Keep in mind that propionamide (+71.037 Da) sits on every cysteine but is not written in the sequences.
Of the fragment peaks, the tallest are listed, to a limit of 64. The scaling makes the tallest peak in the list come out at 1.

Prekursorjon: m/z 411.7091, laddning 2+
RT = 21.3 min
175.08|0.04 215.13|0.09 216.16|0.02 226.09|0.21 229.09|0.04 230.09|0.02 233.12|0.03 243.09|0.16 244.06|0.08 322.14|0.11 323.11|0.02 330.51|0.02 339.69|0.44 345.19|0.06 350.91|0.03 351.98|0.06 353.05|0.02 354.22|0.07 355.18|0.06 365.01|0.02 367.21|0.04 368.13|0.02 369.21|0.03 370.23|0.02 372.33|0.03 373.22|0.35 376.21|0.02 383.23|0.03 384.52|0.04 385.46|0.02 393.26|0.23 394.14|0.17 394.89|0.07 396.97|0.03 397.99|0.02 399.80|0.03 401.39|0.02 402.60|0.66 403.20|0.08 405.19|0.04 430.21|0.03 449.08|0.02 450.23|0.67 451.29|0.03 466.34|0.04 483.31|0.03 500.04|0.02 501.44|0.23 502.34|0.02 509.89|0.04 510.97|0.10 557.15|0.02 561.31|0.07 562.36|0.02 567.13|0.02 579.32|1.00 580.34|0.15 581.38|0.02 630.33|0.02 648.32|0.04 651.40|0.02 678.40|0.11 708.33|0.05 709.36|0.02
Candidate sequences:
1. GSVEGAFR (firm, 99%)
Elemental formula: C35H55N11O12; Monoisotopic mass: 821.4032 Da; Precursor error: +0.6 ppm; Intensity explained: 71%; Cleavages seen: 6 of 7; Measured neutral mass: 821.404 Da; Order not shown by the fragments: G1-S2
Ion assignments: 579.32 = y5, 450.23 = y4, 402.60 = p-H2O++, 339.69 = y6++, 373.22 = b4, 393.26 = y3, 501.44 = b6, 226.09 = b3-H2O, 580.34 = y5 M+1, 678.40 = y6, 322.14 = y2, 561.31 = y5-H2O, 345.19 = a4, 648.32 = b7, 175.08 = y1, 451.29 = y4 M+1, 483.31 = b6-H2O, 430.21 = b5, 502.34 = b6 M+1, 630.33 = b7-H2O

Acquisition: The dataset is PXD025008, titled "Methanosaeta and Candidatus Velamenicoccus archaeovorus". The sample: run type: fraction series; organism: Methanosaeta and Candidatus Velamenicoccus archaeovorus (enrichment culture); material: cells; medium: methanogenic medium with limonene as carbon source; fraction: gel slice 01. Digest: trypsin. Instrument = LTQ Orbitrap Velos; fragmentation = CID. MS2 resolution: low (0.5 m/z tolerance).